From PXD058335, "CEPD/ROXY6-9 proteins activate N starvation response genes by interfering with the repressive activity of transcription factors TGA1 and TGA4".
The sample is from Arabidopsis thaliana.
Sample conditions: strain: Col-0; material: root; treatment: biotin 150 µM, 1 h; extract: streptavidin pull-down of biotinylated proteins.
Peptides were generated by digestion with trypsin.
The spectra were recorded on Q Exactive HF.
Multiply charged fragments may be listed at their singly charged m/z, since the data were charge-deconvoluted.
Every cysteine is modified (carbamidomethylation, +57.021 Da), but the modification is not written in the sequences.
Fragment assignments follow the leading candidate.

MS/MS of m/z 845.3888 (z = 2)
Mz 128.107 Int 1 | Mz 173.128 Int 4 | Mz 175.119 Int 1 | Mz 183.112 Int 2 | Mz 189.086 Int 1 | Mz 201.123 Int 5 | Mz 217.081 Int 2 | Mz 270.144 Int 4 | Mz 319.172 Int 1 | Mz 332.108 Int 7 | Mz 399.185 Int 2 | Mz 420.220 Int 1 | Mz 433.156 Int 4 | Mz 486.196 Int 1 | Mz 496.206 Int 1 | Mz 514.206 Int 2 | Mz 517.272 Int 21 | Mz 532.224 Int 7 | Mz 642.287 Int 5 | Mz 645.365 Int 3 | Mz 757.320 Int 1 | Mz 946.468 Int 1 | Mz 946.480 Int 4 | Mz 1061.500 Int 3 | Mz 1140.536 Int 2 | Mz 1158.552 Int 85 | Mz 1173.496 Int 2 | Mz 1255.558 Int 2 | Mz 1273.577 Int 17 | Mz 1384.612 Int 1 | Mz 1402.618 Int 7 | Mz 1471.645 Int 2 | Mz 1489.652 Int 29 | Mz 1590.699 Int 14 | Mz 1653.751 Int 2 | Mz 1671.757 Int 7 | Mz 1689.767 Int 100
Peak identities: y1 (175.119), y3 (319.172), y4 (420.220), y5 (517.272), y6 (645.365), y9 (946.480), y10 (1061.500), y11 (1158.552), y12 (1273.577), y13 (1402.618), y14 (1489.652), y15 (1590.699), b2 (201.123), b5 (532.224), b11 (1173.496), y11-H2O (1140.536), y12-H2O (1255.558), y13-H2O (1384.612), y14-H2O (1471.645), b2-H2O (183.112), b3-H2O (270.144), b4-H2O (399.185), a2 (173.128), precursor (1689.767), int TS (189.086), int SE (217.081), int SED (332.108), int TSED (433.156), int PDD[-18.0106]GFK (642.287)
Top candidate: VTSEDPDD[-18.0106]GFKPTSGR (medium, 70%) or VTSEDPD[-18.0106]DGFKPTSGR (very low, 10%)
Too few site-determining ions to place the modification firmly.
Measured neutral mass: 1688.763 Da